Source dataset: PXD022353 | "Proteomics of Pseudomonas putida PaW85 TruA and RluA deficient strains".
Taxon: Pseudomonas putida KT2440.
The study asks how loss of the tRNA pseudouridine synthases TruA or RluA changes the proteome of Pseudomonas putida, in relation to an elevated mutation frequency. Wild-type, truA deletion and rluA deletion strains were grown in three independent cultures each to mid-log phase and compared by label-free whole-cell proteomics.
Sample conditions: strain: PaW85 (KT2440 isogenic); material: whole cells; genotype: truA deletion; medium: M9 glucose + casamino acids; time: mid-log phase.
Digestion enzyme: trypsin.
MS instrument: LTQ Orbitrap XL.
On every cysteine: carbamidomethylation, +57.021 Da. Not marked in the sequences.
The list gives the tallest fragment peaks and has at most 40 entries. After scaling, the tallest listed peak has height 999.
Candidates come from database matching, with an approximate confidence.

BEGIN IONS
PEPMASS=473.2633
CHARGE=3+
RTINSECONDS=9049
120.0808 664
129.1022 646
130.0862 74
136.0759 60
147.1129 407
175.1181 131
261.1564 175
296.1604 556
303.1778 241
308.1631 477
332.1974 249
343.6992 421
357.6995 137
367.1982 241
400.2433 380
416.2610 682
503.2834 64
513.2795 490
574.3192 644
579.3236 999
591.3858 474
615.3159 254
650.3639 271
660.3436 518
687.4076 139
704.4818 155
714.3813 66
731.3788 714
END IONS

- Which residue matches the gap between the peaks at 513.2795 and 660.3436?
  Between the peaks lies a gap of 147.0641, matching phenylalanine (F), for which the residue mass is 147.0684.

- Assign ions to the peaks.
  120.08  F immonium
129.10  y1-H2O
130.09  y1-NH3
147.11  y1
261.16  y2
332.20  FAL internal
503.28  y4
513.28  b4
574.32  y5
579.32  b10 2+
660.34  b5
687.41  y6
731.38  b6

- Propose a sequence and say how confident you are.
  QRLDFALAELNK
Chance of being right: 99%

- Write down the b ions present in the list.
  b4, b5, b6 and b10.

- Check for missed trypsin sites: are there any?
  1 missed, following R2.

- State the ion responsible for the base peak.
  m/z 579.3236 is labelled b10 2+, which refers to the first 10 residues (QRLDFALAEL), charge 2+.